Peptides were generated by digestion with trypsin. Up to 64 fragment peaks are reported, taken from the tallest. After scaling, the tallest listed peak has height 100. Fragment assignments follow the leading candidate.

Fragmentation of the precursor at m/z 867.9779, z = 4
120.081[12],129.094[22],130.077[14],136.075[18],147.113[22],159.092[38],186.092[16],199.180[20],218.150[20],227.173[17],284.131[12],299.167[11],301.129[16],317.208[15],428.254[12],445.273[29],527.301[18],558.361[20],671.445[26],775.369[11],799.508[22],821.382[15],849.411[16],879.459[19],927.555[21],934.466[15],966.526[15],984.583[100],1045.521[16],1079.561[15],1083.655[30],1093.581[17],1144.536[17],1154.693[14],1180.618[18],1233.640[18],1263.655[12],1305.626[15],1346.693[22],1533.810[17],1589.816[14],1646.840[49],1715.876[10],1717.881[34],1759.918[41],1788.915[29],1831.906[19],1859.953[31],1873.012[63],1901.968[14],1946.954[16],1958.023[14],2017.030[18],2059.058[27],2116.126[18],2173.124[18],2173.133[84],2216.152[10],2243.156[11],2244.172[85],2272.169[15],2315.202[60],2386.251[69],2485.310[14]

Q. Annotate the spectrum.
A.
ion	m/z
y1	147.11
imm W	159.09
a2	199.18
y2	218.15
b2	227.17
internal WN	301.13
y4-NH3	428.25
y4	445.27
b4	527.30
y5	558.36
y6	671.45
y7	799.51
y8	927.56
y9	984.58
y10	1083.66
y11	1154.69
b14	1646.84
b15	1759.92
b16	1873.01
b18	2116.13
b19	2173.13
b20	2244.17
b21	2315.20
b22	2386.25
b23	2485.31

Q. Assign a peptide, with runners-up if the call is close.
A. LLWNPPTPQHDHPILIWGGAAAVGQQLIQVAK (confidence 99%)

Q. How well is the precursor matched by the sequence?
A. Calculated m/z 867.9780 implies an error of -0.1 ppm.

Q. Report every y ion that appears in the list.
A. y1, y2, y4, y5, y6, y7, y8, y9, y10 and y11.

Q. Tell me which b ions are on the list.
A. b2, b4, b14, b15, b16, b18, b19, b20, b21, b22 and b23.